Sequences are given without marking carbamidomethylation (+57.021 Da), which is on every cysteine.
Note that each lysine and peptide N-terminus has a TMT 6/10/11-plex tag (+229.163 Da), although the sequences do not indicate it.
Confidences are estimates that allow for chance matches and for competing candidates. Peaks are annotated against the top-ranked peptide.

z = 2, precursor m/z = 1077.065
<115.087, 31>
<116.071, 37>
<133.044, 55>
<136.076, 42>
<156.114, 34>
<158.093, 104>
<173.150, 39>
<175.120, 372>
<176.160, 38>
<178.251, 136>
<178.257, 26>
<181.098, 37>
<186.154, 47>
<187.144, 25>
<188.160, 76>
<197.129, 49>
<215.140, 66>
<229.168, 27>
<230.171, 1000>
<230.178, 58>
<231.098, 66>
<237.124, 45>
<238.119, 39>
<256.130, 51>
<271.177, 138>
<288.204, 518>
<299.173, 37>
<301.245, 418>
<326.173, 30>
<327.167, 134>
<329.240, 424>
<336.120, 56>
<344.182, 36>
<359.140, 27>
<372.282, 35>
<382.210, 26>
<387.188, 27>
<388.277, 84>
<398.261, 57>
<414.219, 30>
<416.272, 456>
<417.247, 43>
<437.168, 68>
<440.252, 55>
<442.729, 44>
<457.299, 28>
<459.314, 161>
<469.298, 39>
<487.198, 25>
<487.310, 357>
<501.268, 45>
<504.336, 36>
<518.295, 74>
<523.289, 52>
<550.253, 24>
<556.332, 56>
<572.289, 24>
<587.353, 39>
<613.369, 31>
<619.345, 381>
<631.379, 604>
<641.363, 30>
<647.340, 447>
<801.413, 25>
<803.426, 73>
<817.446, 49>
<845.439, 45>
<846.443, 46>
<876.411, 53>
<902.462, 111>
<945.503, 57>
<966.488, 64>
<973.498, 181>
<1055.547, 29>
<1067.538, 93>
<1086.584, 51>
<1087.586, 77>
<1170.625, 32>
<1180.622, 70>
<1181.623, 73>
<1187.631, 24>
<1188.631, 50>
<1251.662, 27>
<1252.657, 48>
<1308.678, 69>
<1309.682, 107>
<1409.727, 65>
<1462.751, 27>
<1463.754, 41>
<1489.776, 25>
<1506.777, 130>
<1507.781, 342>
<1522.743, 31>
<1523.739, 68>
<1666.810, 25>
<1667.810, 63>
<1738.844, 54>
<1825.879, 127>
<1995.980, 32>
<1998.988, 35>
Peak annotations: 175.120: y1 +R, 288.204: y2 +L, 417.247: y3 +E, 518.295: y4 +T, 631.379: y5 +I, 803.426: y7 +GD, 966.488: y8 +Y, 1067.538: y9 +T, 1180.622: y10 +L, 1251.662: y11 +A, 1308.678: y12 +G, 1409.727: y13 +T, 1506.777: y14 +P, 1666.810: y15 +C, 329.240: b1 +V, 416.272: b2 +S, 487.310: b3 +A, 647.340: b4 +C, 845.439: b6 +PT, 902.462: b7 +G, 973.498: b8 +A, 1086.584: b9 +L, 1187.631: b10 +T, 1522.743: b13 +YGD, 158.093: y1-NH3, 271.177: y2-NH3, 501.268: y4-NH3, 613.369: y5-H2O, 398.261: b2-H2O, 469.298: b3-H2O, 301.245: a1, 388.277: a2, 459.314: a3, 619.345: a4, 817.446: a6, 945.503: a8, 187.144: int LT-CO, 197.129: int LT-H2O, 215.140: int LT, 231.098: int TE, 238.119: int PTG-H2O, 256.130: int PTG, 326.173: int ITE-H2O, 327.167: int PTGA, 336.120: int YGD, 344.182: int ITE, 359.140: int CPT, 387.188: int GDIT, 437.168: int TYGD, 440.252: int PTGAL, 133.044: imm(C(cam)), 136.076: imm(Y), 230.171: whole tag, 846.443: b6 iso1, 1181.623: y10 iso1, 1309.682: y12 iso1
Interpretation: VSACPTGALTYGDITELR
P(correct): 99%
Mods: only the fixed ones | Formula: C90[13C]4H154N23[15N]O31S | Calculated monoisotopic mass: 2152.1037 Da | Cleavages seen: 16 of 17 | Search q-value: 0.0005 | From protein: 4Fe-4S ferredoxin iron-sulfur binding domain protein (Dhaf_3360, B8G2M8) | Protein's organism: Desulfitobacterium hafniense | Observed mass: 2152.115 Da | Peptide ends: one end was not made by the enzyme | Order not fixed by the main ion series: G12-D13

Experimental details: The sample was sourced from Desulfitobacterium hafniense DCB-2. Sample conditions: strain: DCB-2; material: cells; extract: OFF-Gel peptide fraction; fraction: 02. Digest: trypsin. The instrument in this experiment was Orbitrap Fusion Lumos; ions were fragmented by HCD.